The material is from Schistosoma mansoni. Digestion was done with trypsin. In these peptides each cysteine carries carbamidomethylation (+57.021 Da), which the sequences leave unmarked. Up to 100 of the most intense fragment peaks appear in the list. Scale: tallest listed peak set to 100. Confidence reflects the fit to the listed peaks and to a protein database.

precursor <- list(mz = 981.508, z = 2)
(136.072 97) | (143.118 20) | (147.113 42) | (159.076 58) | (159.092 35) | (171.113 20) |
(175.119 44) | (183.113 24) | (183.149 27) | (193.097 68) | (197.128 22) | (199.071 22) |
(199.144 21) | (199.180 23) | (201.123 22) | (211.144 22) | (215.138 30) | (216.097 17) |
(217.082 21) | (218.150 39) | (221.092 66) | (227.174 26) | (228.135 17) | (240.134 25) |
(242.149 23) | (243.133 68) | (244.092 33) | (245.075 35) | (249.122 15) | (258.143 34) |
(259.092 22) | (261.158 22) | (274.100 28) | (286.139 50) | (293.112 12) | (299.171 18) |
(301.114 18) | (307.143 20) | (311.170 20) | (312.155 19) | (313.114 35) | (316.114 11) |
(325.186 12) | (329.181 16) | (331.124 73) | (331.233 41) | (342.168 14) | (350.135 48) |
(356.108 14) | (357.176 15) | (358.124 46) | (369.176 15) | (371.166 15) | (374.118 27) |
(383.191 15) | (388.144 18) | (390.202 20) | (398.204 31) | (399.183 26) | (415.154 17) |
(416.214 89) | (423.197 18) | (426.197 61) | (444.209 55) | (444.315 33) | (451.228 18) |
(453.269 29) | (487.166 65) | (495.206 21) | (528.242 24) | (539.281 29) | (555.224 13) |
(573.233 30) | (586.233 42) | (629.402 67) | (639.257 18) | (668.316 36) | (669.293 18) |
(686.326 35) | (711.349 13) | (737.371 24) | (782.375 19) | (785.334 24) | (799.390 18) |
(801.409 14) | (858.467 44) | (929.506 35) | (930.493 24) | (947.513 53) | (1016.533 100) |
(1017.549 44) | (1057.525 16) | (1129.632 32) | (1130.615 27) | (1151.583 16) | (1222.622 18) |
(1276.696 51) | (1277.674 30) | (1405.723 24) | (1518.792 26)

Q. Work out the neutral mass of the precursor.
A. (m/z − 1.00728) × 2 = 1961.001 Da.

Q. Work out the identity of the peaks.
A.
* 147.113 = y1
* 159.076 = b2
* 201.123 = y2-NH3
* 218.150 = y2
* 244.092 = int(ADG)
* 274.100 = b3
* 286.139 = int(DGI)
* 299.171 = int(GQI)
* 301.114 = int(AND)
* 313.114 = b4-H2O
* 331.124 = b4
* 331.233 = y3
* 357.176 = int(ADGI)
* 388.144 = int(SAND)
* 390.202 = int(LEF)
* 415.154 = int(NDGQ)
* 416.214 = a5
* 426.197 = b5-H2O
* 444.209 = b5
* 444.315 = y4
* 539.281 = b6-H2O
* 629.402 = y6
* 668.316 = b7-H2O
* 686.326 = b7
* 858.467 = y8
* 929.506 = y9
* 1016.533 = y10
* 1129.632 = y11
* 1276.696 = y12
* 1405.723 = y13
* 1518.792 = y14

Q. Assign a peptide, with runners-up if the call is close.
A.
1. SADGILEFISANDGQILAK | 99%

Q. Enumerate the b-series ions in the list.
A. b2, b3, b4, b5 and b7.

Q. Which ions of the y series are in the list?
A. y1, y2, y3, y4, y6, y8, y9, y10, y11, y12, y13 and y14.

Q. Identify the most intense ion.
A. At m/z 1016.533: y10, corresponding to the last 10 residues (SANDGQILAK), charge 1+.